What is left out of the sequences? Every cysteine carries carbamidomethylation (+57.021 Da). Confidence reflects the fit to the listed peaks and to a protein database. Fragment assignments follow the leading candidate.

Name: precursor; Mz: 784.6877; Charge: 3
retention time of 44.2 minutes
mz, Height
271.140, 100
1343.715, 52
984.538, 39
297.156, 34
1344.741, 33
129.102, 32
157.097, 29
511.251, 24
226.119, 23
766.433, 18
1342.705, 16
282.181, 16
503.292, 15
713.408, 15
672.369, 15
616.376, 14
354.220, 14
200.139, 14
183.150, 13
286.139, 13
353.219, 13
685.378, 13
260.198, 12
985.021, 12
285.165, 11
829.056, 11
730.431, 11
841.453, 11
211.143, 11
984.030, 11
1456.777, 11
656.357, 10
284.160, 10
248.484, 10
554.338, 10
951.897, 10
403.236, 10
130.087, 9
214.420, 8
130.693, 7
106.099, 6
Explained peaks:
- 129.102: y1-H2O
- 130.087: y1-NH3
- 260.198: y2
- 503.292: y4
- 616.376: y5
- 713.408: y6-NH3
- 730.431: y6
- 841.453: y7-NH3
Proposed sequence: AAGM[+15.9949]NM[+15.9949]EEEEELQQNLWGLK (confidence 60%)

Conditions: The sample is from Homo sapiens. Experimental condition: strain: HEK293T; material: cell lysate immunoprecipitate; genotype: Flag-DCLK1 overexpression; extract: co-immunoprecipitation. The sample was digested using trypsin. Fragmentation by HCD; spectra measured on Q Exactive Plus.